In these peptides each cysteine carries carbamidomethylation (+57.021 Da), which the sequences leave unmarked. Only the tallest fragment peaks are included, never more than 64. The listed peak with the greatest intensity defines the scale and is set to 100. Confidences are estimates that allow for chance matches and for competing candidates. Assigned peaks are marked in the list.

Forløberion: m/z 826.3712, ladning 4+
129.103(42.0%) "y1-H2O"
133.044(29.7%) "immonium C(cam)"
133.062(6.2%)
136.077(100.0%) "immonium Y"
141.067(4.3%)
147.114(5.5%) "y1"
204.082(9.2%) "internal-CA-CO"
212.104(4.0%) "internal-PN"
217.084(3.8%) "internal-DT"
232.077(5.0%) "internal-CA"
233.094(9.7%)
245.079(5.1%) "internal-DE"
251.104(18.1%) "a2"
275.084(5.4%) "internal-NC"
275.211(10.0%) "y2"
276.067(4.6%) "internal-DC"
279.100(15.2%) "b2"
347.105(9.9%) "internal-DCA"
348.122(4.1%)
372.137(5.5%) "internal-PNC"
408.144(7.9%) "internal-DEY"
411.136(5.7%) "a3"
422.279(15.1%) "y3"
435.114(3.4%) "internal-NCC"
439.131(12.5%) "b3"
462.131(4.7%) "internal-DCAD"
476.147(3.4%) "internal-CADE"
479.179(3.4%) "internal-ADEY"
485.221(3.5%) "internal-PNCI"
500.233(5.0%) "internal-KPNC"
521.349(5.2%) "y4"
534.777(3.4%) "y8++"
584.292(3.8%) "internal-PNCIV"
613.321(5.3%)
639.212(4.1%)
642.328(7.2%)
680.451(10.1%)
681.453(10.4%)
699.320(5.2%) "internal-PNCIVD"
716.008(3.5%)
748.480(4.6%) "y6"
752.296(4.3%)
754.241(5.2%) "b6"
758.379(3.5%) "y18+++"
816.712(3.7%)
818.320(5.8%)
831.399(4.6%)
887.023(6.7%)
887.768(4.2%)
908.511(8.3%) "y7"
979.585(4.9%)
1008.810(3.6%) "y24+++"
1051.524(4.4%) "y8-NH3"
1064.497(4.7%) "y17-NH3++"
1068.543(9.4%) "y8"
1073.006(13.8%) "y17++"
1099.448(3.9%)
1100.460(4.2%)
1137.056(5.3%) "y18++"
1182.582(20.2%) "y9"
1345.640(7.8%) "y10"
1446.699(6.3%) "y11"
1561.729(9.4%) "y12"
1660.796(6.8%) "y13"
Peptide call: YDCADEYIKPNCIVDTYNCCNLVFKK
ID confidence: almost certain
Close rivals: none
Molecular formula: C143H216N36O46S4
Error: +0.1 ppm
Bonds covered: 17 of 25
Observed mass: 3301.456 Da
Order not fixed by the main ion series: Y1-D2, A4-E6, Y7-I8, P10-I13, N21-L22

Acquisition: Proteins were cut into peptides with trypsin. Recorded with HCD fragmentation (instrument: Orbitrap Exploris 480).